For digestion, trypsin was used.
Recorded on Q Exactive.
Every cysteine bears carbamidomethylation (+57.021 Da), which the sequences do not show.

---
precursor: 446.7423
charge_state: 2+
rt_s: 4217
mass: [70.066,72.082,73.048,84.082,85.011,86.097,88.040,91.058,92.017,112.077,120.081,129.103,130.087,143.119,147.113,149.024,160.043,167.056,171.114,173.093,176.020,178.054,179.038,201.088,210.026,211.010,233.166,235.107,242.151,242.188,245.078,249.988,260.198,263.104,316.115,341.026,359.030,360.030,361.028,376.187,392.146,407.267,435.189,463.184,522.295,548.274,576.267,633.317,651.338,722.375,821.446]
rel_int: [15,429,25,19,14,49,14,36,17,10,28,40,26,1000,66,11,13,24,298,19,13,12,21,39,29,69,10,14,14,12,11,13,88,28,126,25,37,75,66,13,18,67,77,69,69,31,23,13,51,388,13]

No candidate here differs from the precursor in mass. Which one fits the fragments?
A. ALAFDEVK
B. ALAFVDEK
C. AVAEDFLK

Answer: C (AVAEDFLK).

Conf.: firm, 99%
Fragment assignments: a2 at 143.119 | V immonium at 72.082 | y6 at 722.375 | b2 at 171.114 | int AED at 316.115 | y2 at 260.198 | y4 at 522.295 | int AEDF at 463.184 | y3 at 407.267 | y1 at 147.113 | y5 at 651.338 | L/I immonium at 86.097 | y1-H2O at 129.103 | int AE at 201.088 | int DF at 263.104 | F immonium at 120.081 | y1-NH3 at 130.087 | K-NH3 immonium at 84.082 | int AE-CO at 173.093 | int EDF at 392.146 | D immonium at 88.040 | int DF-CO at 235.107 | b3 at 242.151 | int DFL at 376.187 | y7 at 821.446 | y2-H2O at 242.188 | int ED at 245.078